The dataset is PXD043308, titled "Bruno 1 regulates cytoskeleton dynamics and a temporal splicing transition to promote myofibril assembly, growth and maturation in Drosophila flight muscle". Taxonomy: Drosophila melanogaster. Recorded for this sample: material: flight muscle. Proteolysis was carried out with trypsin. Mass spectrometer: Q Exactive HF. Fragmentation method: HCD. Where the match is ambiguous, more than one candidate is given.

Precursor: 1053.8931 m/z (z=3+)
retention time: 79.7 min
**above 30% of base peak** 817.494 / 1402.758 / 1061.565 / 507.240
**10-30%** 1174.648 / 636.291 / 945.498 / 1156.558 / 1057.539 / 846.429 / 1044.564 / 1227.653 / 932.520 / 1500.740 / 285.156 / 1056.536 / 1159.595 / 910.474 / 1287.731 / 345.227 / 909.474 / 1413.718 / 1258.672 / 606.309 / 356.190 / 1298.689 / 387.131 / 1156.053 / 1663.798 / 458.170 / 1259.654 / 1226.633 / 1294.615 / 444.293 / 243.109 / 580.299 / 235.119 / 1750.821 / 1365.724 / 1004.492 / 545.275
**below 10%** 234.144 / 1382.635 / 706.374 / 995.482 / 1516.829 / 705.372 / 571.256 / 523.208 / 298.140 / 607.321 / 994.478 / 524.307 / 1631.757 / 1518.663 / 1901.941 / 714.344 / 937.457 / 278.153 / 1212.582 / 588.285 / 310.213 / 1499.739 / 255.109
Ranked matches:
  PHQC[Carbamidomethyl]LPIVVDVGTNNIDLLEDPLYVGLR | 99%
Error: +4.4 ppm | Matched intensity: 46% | Bonds covered: 16 of 27 | Precursor neutral mass: 3158.657 Da | Residues the ladder does not order: P1-H2, Q3-C4, P6-I7, G12-I16, P22-Y24, G26-R28
Peak identities: 817.494 = y7, 1402.758 = y12, 1061.565 = y9, 1174.648 = y10, 636.291 = b5, 945.498 = b8, 846.429 = b7, 1044.564 = b9, 932.520 = y8, 1159.595 = b10, 1287.731 = y11, 345.227 = y3, 1258.672 = b11, 444.293 = y4, 580.299 = b10 2+, 235.119 = b2, 523.208 = b4, 524.307 = PIVVD internal, 310.213 = PIV internal